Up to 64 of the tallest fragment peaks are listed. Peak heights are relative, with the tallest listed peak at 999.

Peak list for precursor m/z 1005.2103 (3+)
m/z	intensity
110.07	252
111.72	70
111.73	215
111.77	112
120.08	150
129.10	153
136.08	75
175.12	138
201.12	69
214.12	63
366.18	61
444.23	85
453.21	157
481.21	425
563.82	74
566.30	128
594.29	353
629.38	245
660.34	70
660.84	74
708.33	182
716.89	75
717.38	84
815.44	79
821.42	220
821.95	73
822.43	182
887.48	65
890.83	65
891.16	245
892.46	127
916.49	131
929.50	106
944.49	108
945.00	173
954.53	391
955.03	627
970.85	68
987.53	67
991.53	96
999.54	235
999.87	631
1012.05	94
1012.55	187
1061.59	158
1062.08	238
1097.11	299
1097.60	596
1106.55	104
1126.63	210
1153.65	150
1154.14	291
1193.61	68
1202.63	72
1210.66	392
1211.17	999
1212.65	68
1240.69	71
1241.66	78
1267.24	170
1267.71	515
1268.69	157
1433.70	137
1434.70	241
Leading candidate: DLDHLNLAVDGRIPIMNPLTADQNVLR
Confidence: very high
Alternative assignments: none in contention
Mods: none
Theoretical neutral mass: 3012.5815 Da
Share of listed intensity explained: 69%
Bond coverage: 17 of 26
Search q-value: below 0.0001
From protein: Phenylalanine--tRNA ligase beta subunit (pheT, Q728S0)
Protein's organism: Nitratidesulfovibrio vulgaris
Observed mass: 3012.609 Da
Order taken from the database: D1-D3, G11-R12, P14-I15, P18-L19, A21-D22, Q23-L26
Marked peaks:
110.07  immonium H
175.12  y1
201.12  a2
214.12  int(NV)
366.18  int(LDH)
453.21  a4
481.21  b4
563.82  y10^2
566.30  a5
594.29  b5
629.38  y5
660.34  b12^2
660.84  b12^2 M+1
708.33  b6
716.89  b13^2
717.38  b13^2 M+1
815.44  y7
821.42  b7
821.95  b15^2
887.48  b16^2
890.83  y24^3
892.46  b8
916.49  y8
944.49  b17^2
945.00  b17^2 M+1
954.53  y17^2
955.03  y17^2 M+1
991.53  b9
999.54  p-NH3^3
999.87  p-NH3^3 M+1
1012.05  y18^2
1012.55  y9-NH3
1061.59  y19^2
1097.11  y20^2
1106.55  b10
1126.63  y10
1153.65  y21^2
1154.14  y21^2 M+1
1210.66  y22^2
1211.17  y22^2 M+1
1240.69  y11

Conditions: The study's record names Nitratidesulfovibrio vulgaris str. Hildenborough and Methanococcus maripaludis S2. Conditions of this sample: material: whole cells; medium: CCMA medium, anaerobic, 37 °C; time: stationary phase. Proteins were cut into peptides with trypsin. MS2 spectra: HCD, acquired on Orbitrap Exploris 480.